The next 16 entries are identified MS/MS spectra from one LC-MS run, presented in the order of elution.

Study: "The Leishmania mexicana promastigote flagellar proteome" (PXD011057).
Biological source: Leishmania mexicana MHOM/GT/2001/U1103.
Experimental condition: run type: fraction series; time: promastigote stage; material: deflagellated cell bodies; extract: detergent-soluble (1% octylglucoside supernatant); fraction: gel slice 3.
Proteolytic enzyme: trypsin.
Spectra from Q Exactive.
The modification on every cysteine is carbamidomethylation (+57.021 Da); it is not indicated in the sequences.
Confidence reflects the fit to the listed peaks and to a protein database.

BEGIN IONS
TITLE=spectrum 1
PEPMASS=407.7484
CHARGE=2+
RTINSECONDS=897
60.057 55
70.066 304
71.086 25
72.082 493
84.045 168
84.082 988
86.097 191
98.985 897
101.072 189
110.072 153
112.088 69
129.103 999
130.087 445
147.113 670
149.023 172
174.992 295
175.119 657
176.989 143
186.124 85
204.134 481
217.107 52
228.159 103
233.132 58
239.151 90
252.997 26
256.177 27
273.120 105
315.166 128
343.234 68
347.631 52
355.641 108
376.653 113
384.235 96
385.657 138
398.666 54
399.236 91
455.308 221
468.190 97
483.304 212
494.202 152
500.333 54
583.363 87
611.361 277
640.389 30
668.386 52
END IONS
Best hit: VRQVQGK, near certain
Precursor error: +0.2 ppm | Matched intensity: 58% | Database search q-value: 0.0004 | Neutral mass: 813.482 Da | Stretches of unproven order: V1-R2
Fragment assignments: {"y1": 147.113, "y2": 204.134, "b2": 256.177, "b3": 384.235, "b4": 483.304, "b5": 611.361, "b6": 668.386, "y1-H2O": 129.103, "y1-NH3": 130.087, "y2-H2O": 186.124, "y3-NH3": 315.166, "b2-NH3": 239.151, "a4": 455.308, "a6": 640.389, "parent-NH3²⁺": 399.236, "imm V": 72.082, "imm Q-NH3": 84.045, "imm K-NH3": 84.082, "imm Q": 101.072, "imm R-NH3": 112.088}

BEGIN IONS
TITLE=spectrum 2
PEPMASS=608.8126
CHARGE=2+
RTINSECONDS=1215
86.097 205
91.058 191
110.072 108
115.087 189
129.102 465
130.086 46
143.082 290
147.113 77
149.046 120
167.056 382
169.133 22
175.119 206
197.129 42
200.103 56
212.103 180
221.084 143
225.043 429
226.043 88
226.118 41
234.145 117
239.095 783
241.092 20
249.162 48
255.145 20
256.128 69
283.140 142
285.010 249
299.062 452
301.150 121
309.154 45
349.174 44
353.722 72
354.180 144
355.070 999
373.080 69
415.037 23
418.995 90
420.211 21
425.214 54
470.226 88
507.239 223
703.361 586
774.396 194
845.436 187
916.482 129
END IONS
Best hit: AAGTAAAPVSADSK, near certain
Precursor error: +0.9 ppm | Matched intensity: 38% | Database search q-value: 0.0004 | Neutral mass: 1215.611 Da | Stretches of unproven order: P8-V9
Fragment assignments: {"y1": 147.113, "y2": 234.145, "y3": 349.174, "y4": 420.211, "y5": 507.239, "y7": 703.361, "y8": 774.396, "y9": 845.436, "y10": 916.482, "b2": 143.082, "b3": 200.103, "b4": 301.150, "y1-H2O": 129.102, "y1-NH3": 130.086, "b4-H2O": 283.140, "b5-H2O": 354.180, "b6-H2O": 425.214, "a2": 115.087, "int PVSAD": 470.226}

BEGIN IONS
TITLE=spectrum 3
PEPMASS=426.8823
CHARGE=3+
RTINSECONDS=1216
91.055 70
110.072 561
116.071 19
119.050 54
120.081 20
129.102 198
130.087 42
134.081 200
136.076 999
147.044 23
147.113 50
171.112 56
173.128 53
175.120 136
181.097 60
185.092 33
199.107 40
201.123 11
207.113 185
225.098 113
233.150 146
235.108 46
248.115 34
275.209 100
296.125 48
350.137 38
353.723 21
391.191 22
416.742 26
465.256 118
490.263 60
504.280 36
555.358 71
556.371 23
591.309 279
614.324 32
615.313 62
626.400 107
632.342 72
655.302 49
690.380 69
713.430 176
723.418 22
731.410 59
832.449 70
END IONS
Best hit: YADPTVQNDKK, near certain
Precursor error: -0.1 ppm | Matched intensity: 49% | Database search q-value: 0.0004 | Neutral mass: 1277.625 Da | Stretches of unproven order: Y1-A2, N8-D9
Fragment assignments: {"y1": 147.113, "y2": 275.209, "y4": 504.280, "y5": 632.342, "y6": 731.410, "y7": 832.449, "y8²⁺": 465.256, "b2": 235.108, "b3": 350.137, "y1-H2O": 129.102, "y1-NH3": 130.087, "y5-H2O": 614.324, "y5-NH3": 615.313, "a2": 207.113, "int PT-CO": 171.112, "int TV-CO": 173.128, "int PT-H2O": 181.097, "int PT": 199.107, "int TV": 201.123, "imm Y": 136.076}

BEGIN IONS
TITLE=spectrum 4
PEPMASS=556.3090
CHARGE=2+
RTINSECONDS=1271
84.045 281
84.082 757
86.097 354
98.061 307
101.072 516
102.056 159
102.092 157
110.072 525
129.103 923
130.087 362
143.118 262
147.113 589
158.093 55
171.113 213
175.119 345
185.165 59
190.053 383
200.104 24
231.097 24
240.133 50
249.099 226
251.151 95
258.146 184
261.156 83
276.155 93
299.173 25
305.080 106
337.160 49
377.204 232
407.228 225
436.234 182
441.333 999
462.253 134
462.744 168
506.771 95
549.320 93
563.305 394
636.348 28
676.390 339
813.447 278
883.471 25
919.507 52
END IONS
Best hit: VAQHISVTEK, near certain
Precursor error: +0.1 ppm | Matched intensity: 73% | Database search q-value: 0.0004 | Neutral mass: 1110.603 Da | Stretches of unproven order: none
Fragment assignments: {"y1": 147.113, "y2": 276.155, "y3": 377.204, "y5": 563.305, "y6": 676.390, "y7": 813.447, "y7²⁺": 407.228, "y9²⁺": 506.771, "b2": 171.113, "b3": 299.173, "b4": 436.234, "b5": 549.320, "b6": 636.348, "y1-H2O": 129.103, "y1-NH3": 130.087, "y2-H2O": 258.146, "y8-H2O²⁺": 462.253, "y8-NH3²⁺": 462.744, "a2": 143.118, "int AQ": 200.104, "int TE": 231.097, "int HI": 251.151, "int AQH": 337.160, "imm E-H2O": 84.045, "imm K-NH3": 84.082, "imm L/I": 86.097, "imm Q": 101.072, "imm E": 102.056, "imm H": 110.072}

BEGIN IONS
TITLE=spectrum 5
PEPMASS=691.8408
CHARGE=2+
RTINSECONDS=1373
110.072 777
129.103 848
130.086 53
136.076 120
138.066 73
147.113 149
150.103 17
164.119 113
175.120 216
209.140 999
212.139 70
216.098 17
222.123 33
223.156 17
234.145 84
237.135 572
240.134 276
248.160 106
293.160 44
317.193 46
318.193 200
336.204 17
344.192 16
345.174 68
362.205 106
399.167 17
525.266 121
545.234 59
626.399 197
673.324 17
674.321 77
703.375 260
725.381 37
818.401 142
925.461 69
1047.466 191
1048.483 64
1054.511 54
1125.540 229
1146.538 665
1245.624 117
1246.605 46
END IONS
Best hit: HVVNDDGSLEAAR, very likely
Precursor error: +6.1 ppm | Matched intensity: 58% | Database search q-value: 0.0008 | Neutral mass: 1381.667 Da | Stretches of unproven order: N4-D5, G7-E10
Fragment assignments: {"y1": 175.120, "y3": 317.193, "y7": 703.375, "y8": 818.401, "y10": 1047.466, "y11": 1146.538, "y12": 1245.624, "b2": 237.135, "b3": 336.204, "b3-H2O": 318.193, "b10-H2O": 1048.483, "a2": 209.140, "imm H": 110.072}

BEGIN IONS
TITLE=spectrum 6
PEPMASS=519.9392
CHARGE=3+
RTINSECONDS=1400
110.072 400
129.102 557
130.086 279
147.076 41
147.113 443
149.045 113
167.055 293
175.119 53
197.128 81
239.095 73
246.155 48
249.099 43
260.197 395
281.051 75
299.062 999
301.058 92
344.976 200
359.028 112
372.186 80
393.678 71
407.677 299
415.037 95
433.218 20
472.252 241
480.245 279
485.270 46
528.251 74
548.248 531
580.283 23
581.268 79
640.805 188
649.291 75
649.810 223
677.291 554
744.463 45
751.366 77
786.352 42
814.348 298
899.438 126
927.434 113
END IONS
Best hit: RFEDEHIQKDIK, near certain
Precursor error: +0.7 ppm | Matched intensity: 61% | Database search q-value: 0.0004 | Neutral mass: 1556.796 Da | Stretches of unproven order: R1-E3, K9-D10
Fragment assignments: {"y1": 147.113, "y2": 260.197, "y6": 744.463, "b3": 433.218, "b4": 548.248, "b5": 677.291, "b6": 814.348, "b6²⁺": 407.677, "b7": 927.434, "b8²⁺": 528.251, "b10²⁺": 649.810, "y1-H2O": 129.102, "y1-NH3": 130.086, "b10-H2O²⁺": 640.805, "a5": 649.291, "a6": 786.352, "a7": 899.438, "int QKD": 372.186, "int IQKD": 485.270, "imm H": 110.072}

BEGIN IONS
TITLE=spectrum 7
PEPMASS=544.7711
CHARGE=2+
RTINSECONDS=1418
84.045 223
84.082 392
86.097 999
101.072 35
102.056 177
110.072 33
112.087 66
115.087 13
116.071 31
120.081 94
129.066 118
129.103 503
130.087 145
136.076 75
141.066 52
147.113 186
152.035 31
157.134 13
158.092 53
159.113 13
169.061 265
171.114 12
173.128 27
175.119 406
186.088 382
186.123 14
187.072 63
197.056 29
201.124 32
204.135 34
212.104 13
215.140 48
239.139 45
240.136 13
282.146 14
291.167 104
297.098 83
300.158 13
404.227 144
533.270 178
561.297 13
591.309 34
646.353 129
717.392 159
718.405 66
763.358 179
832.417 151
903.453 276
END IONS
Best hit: GQADALESAAR, near certain
Precursor error: +1.7 ppm | Matched intensity: 60% | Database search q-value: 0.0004 | Neutral mass: 1087.528 Da | Stretches of unproven order: G1-Q2, S8-A10
Fragment assignments: {"y1": 175.119, "y4": 404.227, "y5": 533.270, "y6": 646.353, "y7": 717.392, "y8": 832.417, "y9": 903.453, "b2": 186.088, "b2-NH3": 169.061, "a2": 158.092, "int AD": 187.072, "int DAL": 300.158, "imm E-H2O": 84.045, "imm L/I": 86.097, "imm Q": 101.072, "imm E": 102.056, "imm R-NH3": 112.087}

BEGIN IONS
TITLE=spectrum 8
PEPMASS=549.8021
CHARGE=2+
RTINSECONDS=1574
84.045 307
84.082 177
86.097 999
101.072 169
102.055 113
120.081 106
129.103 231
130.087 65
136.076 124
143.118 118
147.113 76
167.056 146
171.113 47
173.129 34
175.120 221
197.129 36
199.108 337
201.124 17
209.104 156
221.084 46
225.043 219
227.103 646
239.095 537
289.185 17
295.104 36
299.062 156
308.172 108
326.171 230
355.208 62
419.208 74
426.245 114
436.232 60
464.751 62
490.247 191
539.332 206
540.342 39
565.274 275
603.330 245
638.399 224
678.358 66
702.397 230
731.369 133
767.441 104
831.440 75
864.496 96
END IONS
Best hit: VAPEVLAPM(ox)R, near certain
Precursor error: -0.6 ppm | Matched intensity: 48% | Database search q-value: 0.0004 | Neutral mass: 1097.590 Da | Stretches of unproven order: V1-A2, P8-M9
Fragment assignments: {"y1": 175.120, "y3": 419.208, "y4": 490.247, "y5": 603.330, "y6": 702.397, "y7": 831.440, "y8²⁺": 464.751, "b2": 171.113, "y3-CH4SO": 355.208, "y4-CH4SO": 426.245, "y5-CH4SO": 539.332, "y6-CH4SO": 638.399, "y7-CH4SO": 767.441, "y8-CH4SO": 864.496, "a2": 143.118, "int PEV": 326.171, "imm E-H2O": 84.045, "imm L/I": 86.097, "imm E": 102.055}

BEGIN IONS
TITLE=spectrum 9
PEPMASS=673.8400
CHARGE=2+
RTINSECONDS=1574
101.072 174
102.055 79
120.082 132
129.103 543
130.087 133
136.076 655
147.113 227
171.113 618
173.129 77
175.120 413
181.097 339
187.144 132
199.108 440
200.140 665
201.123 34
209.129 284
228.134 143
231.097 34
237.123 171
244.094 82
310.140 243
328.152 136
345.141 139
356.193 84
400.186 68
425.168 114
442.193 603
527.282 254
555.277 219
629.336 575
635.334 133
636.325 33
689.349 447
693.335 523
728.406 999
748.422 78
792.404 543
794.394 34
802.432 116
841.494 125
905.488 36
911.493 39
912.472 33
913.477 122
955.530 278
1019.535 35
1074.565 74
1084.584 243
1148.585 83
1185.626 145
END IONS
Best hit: PTENIVGNSM(ox)IR, near certain
Precursor error: -0.4 ppm | Matched intensity: 58% | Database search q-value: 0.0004 | Neutral mass: 1345.665 Da | Stretches of unproven order: P1-T2, G7-I11
Fragment assignments: {"y1": 175.120, "y6": 693.335, "y7": 792.404, "y8": 905.488, "y9": 1019.535, "y10": 1148.585, "b2": 199.108, "b3": 328.152, "b4": 442.193, "b5": 555.277, "y6-CH4SO": 629.336, "y7-CH4SO": 728.406, "y8-CH4SO": 841.494, "y9-CH4SO": 955.530, "y11-CH4SO": 1185.626, "b2-H2O": 181.097, "b3-H2O": 310.140, "b4-NH3": 425.168, "a2": 171.113, "a5": 527.282, "int TEN": 345.141, "imm E": 102.055}

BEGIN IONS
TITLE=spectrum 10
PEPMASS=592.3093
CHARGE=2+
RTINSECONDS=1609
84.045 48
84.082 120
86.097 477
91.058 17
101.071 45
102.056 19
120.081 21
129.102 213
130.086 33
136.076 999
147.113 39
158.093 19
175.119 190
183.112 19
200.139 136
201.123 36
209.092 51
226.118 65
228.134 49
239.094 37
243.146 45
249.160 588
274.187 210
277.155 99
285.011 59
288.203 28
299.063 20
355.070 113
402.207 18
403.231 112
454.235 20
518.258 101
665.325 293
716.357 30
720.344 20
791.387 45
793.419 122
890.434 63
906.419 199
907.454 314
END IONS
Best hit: YLNKFDEVR, near certain
Precursor error: +0.6 ppm | Matched intensity: 79% | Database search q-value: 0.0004 | Neutral mass: 1182.604 Da | Stretches of unproven order: Y1-L2
Fragment assignments: {"y1": 175.119, "y2": 274.187, "y3": 403.231, "y4": 518.258, "y5": 665.325, "y6": 793.419, "y7": 907.454, "y7²⁺": 454.235, "b2": 277.155, "y1-NH3": 158.093, "y7-NH3": 890.434, "a2": 249.160, "int LN-CO": 200.139, "int LN": 228.134, "int NK": 243.146, "imm E-H2O": 84.045, "imm K-NH3": 84.082, "imm L/I": 86.097, "imm E": 102.056, "imm F": 120.081, "imm Y": 136.076}

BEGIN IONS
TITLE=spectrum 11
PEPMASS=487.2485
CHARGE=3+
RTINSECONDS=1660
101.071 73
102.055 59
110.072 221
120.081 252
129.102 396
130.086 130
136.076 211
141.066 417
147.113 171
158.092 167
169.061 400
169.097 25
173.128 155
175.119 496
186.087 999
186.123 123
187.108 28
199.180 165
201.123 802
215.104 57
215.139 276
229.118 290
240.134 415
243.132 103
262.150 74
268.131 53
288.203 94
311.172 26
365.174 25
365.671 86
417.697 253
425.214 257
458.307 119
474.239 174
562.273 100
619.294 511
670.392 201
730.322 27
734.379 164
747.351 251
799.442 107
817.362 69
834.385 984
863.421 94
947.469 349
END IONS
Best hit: ANVDILSQGHYSR, near certain
Precursor error: +1.5 ppm | Matched intensity: 68% | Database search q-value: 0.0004 | Neutral mass: 1458.724 Da | Stretches of unproven order: A1-N2, V3-I5
Fragment assignments: {"y1": 175.119, "y2": 262.150, "y3": 425.214, "y4": 562.273, "y5": 619.294, "y6": 747.351, "y7": 834.385, "y7²⁺": 417.697, "y8": 947.469, "y8²⁺": 474.239, "b2": 186.087, "y6-NH3": 730.322, "y6-H2O²⁺": 365.174, "y6-NH3²⁺": 365.671, "y7-NH3": 817.362, "b2-NH3": 169.061, "b3-NH3": 268.131, "a2": 158.092, "int LS-CO": 173.128, "int VD-CO": 187.108, "int LS": 201.123, "int VD": 215.104, "int DI": 229.118, "imm Q": 101.071, "imm H": 110.072, "imm Y": 136.076}

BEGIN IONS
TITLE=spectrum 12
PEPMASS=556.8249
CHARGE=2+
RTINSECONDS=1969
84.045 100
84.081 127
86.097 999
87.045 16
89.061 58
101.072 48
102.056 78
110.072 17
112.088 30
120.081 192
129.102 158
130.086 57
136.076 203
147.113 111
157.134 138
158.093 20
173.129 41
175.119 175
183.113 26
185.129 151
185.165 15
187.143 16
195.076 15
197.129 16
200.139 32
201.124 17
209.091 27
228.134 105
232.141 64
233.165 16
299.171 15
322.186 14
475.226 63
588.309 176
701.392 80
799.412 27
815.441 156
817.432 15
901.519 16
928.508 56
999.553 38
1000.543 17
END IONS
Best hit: IAINILNEGR, near certain
Precursor error: +0.3 ppm | Matched intensity: 66% | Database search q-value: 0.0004 | Neutral mass: 1111.635 Da | Stretches of unproven order: N7-E8
Fragment assignments: {"y1": 175.119, "y2": 232.141, "y4": 475.226, "y5": 588.309, "y6": 701.392, "y7": 815.441, "y8": 928.508, "y9": 999.553, "b2": 185.129, "y1-NH3": 158.093, "a2": 157.134, "int IN-CO": 200.139, "int IN": 228.134, "int AIN": 299.171, "imm E-H2O": 84.045, "imm L/I": 86.097, "imm E": 102.056, "imm R-NH3": 112.088}

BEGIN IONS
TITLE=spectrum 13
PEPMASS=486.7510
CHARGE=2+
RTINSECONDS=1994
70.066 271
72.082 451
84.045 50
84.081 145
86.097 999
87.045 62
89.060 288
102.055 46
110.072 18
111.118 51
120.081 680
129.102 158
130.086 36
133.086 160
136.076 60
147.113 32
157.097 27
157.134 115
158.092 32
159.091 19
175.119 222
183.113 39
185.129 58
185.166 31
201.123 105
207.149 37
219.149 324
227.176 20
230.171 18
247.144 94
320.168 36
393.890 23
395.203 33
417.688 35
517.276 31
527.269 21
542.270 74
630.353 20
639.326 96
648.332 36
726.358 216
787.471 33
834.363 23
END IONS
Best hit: FVSPFGYR, near certain
Precursor error: +1.0 ppm | Matched intensity: 49% | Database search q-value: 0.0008 | Neutral mass: 971.487 Da | Stretches of unproven order: F1-V2, G6-Y7
Fragment assignments: {"y1": 175.119, "y3": 395.203, "y4": 542.270, "y5": 639.326, "y5²⁺": 320.168, "y6": 726.358, "b2": 247.144, "y1-NH3": 158.092, "a2": 219.149, "imm P": 70.066, "imm V": 72.082, "imm F": 120.081, "imm Y": 136.076}

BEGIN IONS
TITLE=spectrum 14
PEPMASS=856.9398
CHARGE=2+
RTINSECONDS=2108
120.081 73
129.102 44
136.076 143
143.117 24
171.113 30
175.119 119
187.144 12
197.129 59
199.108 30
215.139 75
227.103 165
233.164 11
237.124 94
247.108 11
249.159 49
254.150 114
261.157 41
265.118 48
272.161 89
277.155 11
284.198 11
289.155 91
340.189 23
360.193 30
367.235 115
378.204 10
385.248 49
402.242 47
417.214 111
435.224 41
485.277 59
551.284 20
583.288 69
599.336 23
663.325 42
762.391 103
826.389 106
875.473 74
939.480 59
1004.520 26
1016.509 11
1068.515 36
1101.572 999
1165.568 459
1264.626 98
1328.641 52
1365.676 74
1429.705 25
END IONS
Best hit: LGITYPEIYNM(ox)QVR, near certain
Precursor error: +2.7 ppm | Matched intensity: 74% | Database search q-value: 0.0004 | Neutral mass: 1711.865 Da | Stretches of unproven order: L1-G2, N10-M11, Q12-V13
Fragment assignments: {"y1": 175.119, "y3": 402.242, "y5": 663.325, "y6": 826.389, "y7": 939.480, "y8": 1068.515, "y9": 1165.568, "y9²⁺": 583.288, "y10": 1328.641, "b2": 171.113, "b3": 284.198, "b4": 385.248, "y6-CH4SO": 762.391, "y7-CH4SO": 875.473, "y8-CH4SO": 1004.520, "y9-CH4SO": 1101.572, "y10-CH4SO": 1264.626, "y11-CH4SO": 1365.676, "b4-H2O": 367.235, "a2": 143.117, "int GIT-H2O": 254.150, "int GIT": 272.161, "int PEI": 340.189, "int ITY-H2O": 360.193, "int ITY": 378.204, "int GITY": 435.224, "imm Y": 136.076}

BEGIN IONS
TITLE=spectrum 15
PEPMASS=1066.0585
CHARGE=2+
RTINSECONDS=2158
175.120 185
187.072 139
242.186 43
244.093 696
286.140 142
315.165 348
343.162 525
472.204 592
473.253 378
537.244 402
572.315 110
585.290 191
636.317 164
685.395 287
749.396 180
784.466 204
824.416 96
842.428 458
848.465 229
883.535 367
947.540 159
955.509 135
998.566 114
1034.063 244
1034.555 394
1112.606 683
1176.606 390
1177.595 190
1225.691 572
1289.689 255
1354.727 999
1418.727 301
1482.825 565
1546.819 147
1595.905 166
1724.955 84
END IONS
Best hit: DAGVELKEINDVVLVGGM(ox)TR, near certain
Precursor error: +1.6 ppm | Matched intensity: 91% | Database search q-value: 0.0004 | Neutral mass: 2130.102 Da | Stretches of unproven order: D1-A2, N10-D11, G16-T19
Fragment assignments: {"y1": 175.120, "y5": 537.244, "y6": 636.317, "y7": 749.396, "y8": 848.465, "y9": 947.540, "y11": 1176.606, "y12": 1289.689, "y13": 1418.727, "y14": 1546.819, "b2": 187.072, "b3": 244.093, "b4": 343.162, "b5": 472.204, "b6": 585.290, "b8": 842.428, "b9": 955.509, "y6-CH4SO": 572.315, "y7-CH4SO": 685.395, "y8-CH4SO": 784.466, "y9-CH4SO": 883.535, "y10-CH4SO": 998.566, "y11-CH4SO": 1112.606, "y12-CH4SO": 1225.691, "y13-CH4SO": 1354.727, "y14-CH4SO": 1482.825, "y15-CH4SO": 1595.905, "y16-CH4SO": 1724.955, "b8-H2O": 824.416, "a4": 315.165, "parent-CH4SO²⁺": 1034.063, "int LK": 242.186, "int GVE": 286.140}

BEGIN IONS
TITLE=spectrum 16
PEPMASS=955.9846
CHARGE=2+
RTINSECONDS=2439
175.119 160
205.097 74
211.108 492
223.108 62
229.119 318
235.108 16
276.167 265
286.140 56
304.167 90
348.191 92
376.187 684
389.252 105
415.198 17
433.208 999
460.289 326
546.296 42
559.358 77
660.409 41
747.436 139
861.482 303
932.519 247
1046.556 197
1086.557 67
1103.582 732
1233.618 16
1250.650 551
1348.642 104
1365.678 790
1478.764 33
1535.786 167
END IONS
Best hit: (ac)-SVFGIDFGNANSTVAITR, near certain
Precursor error: +0.7 ppm | Matched intensity: 99% | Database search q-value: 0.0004 | Neutral mass: 1909.955 Da | Stretches of unproven order: S1-V2
Fragment assignments: {"y1": 175.119, "y2": 276.167, "y3": 389.252, "y4": 460.289, "y5": 559.358, "y6": 660.409, "y7": 747.436, "y8": 861.482, "y9": 932.519, "y10": 1046.556, "y11": 1103.582, "y12": 1250.650, "y13": 1365.678, "y14": 1478.764, "y15": 1535.786, "b2": 229.119, "b3": 376.187, "b4": 433.208, "b5": 546.296, "y11-NH3": 1086.557, "y12-NH3": 1233.618, "y13-NH3": 1348.642, "b2-H2O": 211.108, "b4-H2O": 415.198, "a3": 348.191, "int FG": 205.097, "int GID": 286.140, "int VFG": 304.167}